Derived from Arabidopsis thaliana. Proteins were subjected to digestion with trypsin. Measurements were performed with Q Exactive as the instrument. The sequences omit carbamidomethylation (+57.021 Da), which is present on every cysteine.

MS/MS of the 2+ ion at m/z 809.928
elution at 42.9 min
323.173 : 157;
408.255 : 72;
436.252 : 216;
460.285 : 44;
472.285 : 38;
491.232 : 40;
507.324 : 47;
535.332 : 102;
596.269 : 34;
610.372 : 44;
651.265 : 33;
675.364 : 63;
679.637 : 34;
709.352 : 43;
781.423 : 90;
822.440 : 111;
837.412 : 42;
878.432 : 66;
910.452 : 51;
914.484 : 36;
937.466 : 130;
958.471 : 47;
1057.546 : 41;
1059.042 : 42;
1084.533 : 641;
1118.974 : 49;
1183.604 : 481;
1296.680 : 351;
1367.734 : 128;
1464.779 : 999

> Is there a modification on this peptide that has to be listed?
None.

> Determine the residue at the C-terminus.
K = lysine.

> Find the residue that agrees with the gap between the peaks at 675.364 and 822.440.
The gap is 147.076, which matches phenylalanine (F), residue mass 147.068.

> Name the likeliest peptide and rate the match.
  GPPALVFDFSQLEAK 99%

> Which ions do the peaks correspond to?
1464.779: y13 | 1084.533: y9 | 1183.604: y10 | 1296.680: y11 | 436.252: b5 | 323.173: b4 | 937.466: y8 | 1367.734: y12 | 822.440: y7 | 535.332: b6 | 781.423: y14++ | 675.364: y6 | 460.285: y4

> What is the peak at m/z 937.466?
Peak at m/z 937.466, assigned y8: the last 8 residues (DFSQLEAK), charge 1+.

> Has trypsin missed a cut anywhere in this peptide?
Zero.

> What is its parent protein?
Coatomer subunit alpha-2 (At2g21390, Q9SJT9), residues 992 to 1006 (not unique: other genes encoding it, 1).

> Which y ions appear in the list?
y4, y6, y7, y8, y9, y10, y11, y12, y13 and y14.